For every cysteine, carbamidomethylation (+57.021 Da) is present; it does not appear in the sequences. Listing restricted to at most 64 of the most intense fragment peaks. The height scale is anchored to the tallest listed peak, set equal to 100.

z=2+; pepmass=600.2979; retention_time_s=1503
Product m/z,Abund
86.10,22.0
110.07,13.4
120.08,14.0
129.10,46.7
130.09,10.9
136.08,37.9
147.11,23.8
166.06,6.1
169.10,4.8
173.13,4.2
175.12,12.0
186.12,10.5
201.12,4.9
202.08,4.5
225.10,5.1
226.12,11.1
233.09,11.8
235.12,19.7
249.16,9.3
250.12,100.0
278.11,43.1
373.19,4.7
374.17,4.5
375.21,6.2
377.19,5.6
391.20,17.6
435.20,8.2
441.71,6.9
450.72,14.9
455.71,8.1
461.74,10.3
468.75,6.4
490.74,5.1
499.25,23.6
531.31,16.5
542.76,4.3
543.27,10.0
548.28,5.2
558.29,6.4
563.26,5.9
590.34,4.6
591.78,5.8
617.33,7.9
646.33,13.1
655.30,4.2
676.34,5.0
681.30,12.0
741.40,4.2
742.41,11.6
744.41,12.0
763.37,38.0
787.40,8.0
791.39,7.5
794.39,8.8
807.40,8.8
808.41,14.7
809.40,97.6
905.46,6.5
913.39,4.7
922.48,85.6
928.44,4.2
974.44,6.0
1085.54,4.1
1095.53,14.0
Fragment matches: a2+ = 250.12, y6+ = 809.40, y7+ = 922.48, y1-H2O+ = 129.10, b2+ = 278.11, Imm-Y = 136.08, y1+ = 147.11, Imm-L/I = 86.10, b3+ = 391.20, y4+ = 531.31, y5+ = 646.33, y1-NH3+ = 130.09, y7++ = 461.74, y8++ = 543.27, internal YDR = 435.20, y6-H2O+ = 791.39, y7-NH3+ = 905.46, y3+ = 375.21, prec-NH3++ = 591.78, b3-H2O+ = 373.19, b3-NH3+ = 374.17, y8+ = 1085.54
Possible identities:
#1 NYIYDRPMK | 0.99
Chemical formula: C54H82N14O15S | Calculated monoisotopic mass: 1198.5805 Da | Matched intensity: 60% | Bond coverage: 7 of 8 | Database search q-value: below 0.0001 | Order taken from the database: P7-M8

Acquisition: The biological material was derived from Prevotella intermedia ATCC 25611 = DSM 20706. The study characterises C-terminal glycosylation and signal cleavage of type IX secretion system cargo proteins in Prevotella intermedia, which carry short or long C-terminal signal domains. Membrane and outer membrane vesicle fractions were partially deglycosylated, separated by SDS-PAGE into gel segments and analysed by LC-MS/MS; culture fluid proteins below 10 kDa were analysed to locate cleavage sites. Sample details: strain: ATCC 25611; medium: brain-heart infusion and tryptic soy broth with hemin, vitamin K and cysteine; time: 24 h growth. The protein sample was treated with trypsin for digestion. Instrument for these spectra: Orbitrap Fusion Lumos.